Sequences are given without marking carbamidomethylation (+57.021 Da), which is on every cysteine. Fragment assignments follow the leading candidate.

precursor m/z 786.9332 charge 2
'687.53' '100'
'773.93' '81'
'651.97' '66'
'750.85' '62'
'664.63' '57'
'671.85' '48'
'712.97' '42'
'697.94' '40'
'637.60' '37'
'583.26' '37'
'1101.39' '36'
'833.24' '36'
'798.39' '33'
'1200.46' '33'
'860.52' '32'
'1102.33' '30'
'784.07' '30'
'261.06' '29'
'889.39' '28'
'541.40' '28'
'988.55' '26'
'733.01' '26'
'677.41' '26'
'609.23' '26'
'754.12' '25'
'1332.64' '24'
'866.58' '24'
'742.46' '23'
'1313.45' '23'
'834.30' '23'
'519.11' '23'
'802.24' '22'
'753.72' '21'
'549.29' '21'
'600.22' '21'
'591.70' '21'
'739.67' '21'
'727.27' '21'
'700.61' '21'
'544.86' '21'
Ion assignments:
m/z 802.24: y6
m/z 889.39: y7
m/z 988.55: y8
m/z 1101.39: y9
m/z 1102.33: y9 iso1
Rank 1: LKTELVSEQELQR
How sure: 0.90
Formula: C67H117N19O24 | Calculated monoisotopic mass: 1571.8519 Da | Error: -0.0 ppm | Intensity explained: 11% | Protein: Peptidase M16-like (Tery_2773, Q110W8) | Species: Trichodesmium erythraeum | Order not fixed by the main ion series: L1-E4, E8-R13

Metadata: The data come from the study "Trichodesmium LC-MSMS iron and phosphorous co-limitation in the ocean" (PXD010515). Origin (species): Trichodesmium erythraeum IMS101. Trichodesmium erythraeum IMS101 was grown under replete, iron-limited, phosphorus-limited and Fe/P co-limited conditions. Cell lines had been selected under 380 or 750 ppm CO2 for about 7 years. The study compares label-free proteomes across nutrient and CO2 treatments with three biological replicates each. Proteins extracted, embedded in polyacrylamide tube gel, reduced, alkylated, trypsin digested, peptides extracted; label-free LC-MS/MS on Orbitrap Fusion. Conditions of this sample: strain: IMS101. Digest: trypsin. Instrument | Orbitrap Fusion. Fragment tolerance: 0.5 m/z.